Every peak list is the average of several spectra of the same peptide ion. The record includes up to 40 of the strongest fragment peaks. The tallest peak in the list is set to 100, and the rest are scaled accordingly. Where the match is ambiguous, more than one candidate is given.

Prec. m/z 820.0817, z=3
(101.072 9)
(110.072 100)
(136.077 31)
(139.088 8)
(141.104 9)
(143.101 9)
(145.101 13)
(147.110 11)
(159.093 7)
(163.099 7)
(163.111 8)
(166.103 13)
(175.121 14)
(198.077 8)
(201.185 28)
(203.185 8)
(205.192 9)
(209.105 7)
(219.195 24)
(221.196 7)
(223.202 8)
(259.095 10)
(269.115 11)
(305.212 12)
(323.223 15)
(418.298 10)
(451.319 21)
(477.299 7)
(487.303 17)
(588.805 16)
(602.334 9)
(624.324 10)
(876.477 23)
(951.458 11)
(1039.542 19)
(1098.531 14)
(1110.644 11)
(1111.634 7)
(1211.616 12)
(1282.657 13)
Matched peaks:
110.07 → imm(H)
136.08 → imm(Y)
876.48 → b(6)
1039.54 → b(7)
487.30 → y(5)
588.81 → b(8)++
1098.53 → y(10)
175.12 → y(1)
1282.66 → y(12)
1211.62 → y(11)
305.21 → intact tag
951.46 → y(9)
624.32 → b(9)++
602.33 → y(6)
477.30 → b(2)
209.11 → int(HA)
First choice: [+304.2054]-TALGNDYHALFSFDDALAGR (very strong)
Mods: an iTRAQ 8-plex tag on the N-terminus; Elemental formula: C103[13C]7H164N29[15N]O34; Theoretical neutral mass: 2457.2231 Da; Source protein: Peptidase B (pepB, P37095)

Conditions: Material from Escherichia coli was analysed. MS2 fragmentation method: HCD.